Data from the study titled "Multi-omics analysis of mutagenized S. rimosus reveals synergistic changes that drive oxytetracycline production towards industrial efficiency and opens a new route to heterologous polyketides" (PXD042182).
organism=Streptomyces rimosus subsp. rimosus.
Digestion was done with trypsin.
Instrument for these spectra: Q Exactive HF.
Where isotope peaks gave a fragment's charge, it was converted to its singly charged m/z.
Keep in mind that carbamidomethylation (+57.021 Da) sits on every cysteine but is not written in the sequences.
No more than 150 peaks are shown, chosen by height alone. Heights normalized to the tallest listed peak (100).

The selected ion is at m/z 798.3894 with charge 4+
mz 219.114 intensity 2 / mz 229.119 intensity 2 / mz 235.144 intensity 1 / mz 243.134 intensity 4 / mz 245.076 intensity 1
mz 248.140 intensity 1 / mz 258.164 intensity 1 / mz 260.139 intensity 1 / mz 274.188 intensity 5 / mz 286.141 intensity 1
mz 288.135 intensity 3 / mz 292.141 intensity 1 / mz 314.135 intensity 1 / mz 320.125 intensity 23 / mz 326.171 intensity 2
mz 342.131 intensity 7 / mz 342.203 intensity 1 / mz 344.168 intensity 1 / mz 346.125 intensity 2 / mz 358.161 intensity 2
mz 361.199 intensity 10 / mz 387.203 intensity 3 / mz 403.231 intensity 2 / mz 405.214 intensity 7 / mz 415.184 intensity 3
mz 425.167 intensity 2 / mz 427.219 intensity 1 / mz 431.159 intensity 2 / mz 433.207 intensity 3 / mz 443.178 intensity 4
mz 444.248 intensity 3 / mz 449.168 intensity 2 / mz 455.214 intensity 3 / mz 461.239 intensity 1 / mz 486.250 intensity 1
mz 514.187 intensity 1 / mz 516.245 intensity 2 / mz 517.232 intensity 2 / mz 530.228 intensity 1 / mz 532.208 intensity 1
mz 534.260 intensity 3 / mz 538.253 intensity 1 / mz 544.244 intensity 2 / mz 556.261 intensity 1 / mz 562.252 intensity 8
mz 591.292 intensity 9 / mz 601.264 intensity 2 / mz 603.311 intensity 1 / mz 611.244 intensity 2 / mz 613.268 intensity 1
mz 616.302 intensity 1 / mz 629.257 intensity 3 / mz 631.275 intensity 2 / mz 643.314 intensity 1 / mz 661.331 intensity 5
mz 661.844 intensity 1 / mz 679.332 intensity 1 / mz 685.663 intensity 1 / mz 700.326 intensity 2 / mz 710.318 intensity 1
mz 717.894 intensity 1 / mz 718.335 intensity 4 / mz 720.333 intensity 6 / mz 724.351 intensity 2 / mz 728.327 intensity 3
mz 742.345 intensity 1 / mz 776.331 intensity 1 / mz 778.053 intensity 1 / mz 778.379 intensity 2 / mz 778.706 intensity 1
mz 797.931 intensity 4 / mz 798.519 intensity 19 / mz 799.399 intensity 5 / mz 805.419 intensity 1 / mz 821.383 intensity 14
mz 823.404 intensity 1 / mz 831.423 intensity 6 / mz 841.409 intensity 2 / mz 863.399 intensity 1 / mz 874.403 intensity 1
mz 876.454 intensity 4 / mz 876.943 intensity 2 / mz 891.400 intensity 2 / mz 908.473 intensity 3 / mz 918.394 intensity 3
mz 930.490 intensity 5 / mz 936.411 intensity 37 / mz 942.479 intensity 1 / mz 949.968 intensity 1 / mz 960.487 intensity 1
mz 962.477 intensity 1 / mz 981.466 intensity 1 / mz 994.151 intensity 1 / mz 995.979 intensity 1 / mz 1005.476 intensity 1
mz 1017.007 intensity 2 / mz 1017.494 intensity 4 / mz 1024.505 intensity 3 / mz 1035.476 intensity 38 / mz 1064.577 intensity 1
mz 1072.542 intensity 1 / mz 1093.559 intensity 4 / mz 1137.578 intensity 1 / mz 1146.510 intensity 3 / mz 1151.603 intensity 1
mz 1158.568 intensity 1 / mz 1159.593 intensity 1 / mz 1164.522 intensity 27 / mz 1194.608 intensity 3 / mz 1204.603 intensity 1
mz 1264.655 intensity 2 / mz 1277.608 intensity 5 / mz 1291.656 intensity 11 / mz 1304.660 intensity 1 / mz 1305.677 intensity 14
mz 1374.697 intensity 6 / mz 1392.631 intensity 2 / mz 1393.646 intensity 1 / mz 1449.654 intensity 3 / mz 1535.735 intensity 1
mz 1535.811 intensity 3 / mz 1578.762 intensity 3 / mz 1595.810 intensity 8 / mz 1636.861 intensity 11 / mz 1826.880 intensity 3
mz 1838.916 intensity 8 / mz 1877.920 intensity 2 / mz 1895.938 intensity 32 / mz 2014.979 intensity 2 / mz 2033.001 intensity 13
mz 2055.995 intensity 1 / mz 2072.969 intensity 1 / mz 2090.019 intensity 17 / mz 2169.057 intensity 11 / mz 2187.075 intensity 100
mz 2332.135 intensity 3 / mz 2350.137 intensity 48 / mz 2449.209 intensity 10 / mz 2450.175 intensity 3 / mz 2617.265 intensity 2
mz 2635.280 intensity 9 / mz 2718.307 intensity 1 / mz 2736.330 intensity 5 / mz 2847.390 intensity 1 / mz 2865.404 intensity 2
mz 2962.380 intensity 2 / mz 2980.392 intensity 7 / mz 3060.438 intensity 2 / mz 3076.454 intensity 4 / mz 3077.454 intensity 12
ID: LPDETWVYPGHGSDTTLGAERPHLAEWR - 99%
Elemental formula: C143H208N40O44 | Intensity explained: 50% | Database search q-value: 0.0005 | Protein match: Metallo-hydrolase (SRIMR7_31315, A0ABY3Z8L9) | Location: 187-214 | Observed mass: 3189.528 Da | Stretches of unproven order: T16-G18, A19-E20, P22-E26, W27-R28
Ion assignments: [(245.076, "int DE"), (260.139, "int TW-CO"), (288.135, "int TW"), (292.141, "int PGH"), (326.171, "b3"), (342.131, "int PDE"), (344.168, "y2-NH3"), (346.125, "int DET"), (361.199, "y2"), (387.203, "int TWV"), (427.219, "a4"), (443.178, "int PDET"), (455.214, "b4"), (516.245, "int ETWV"), (532.208, "int DETW"), (538.253, "b5-H2O"), (556.261, "b5"), (629.257, "int PDETW"), (720.333, "b13²⁺"), (728.327, "int PDETWV"), (742.345, "b6"), (823.404, "b7-H2O"), (841.409, "b7"), (876.454, "y15²⁺"), (908.473, "y7"), (1017.007, "y18²⁺"), (1064.577, "y8"), (1264.655, "y10"), (1277.608, "b11-H2O"), (1304.660, "y11-NH3"), (1535.811, "y13"), (1636.861, "y14"), (1838.916, "y16"), (1877.920, "y17-H2O"), (1895.938, "y17"), (2014.979, "y18-H2O"), (2033.001, "y18"), (2090.019, "y19"), (2169.057, "y20-H2O"), (2187.075, "y20"), (2332.135, "y21-H2O"), (2350.137, "y21"), (2449.209, "y22"), (2617.265, "y23-H2O"), (2635.280, "y23"), (2718.307, "y24-H2O"), (2736.330, "y24"), (2847.390, "y25-H2O"), (2962.380, "y26-H2O"), (2980.392, "y26"), (3060.438, "y27-NH3"), (3077.454, "y27")]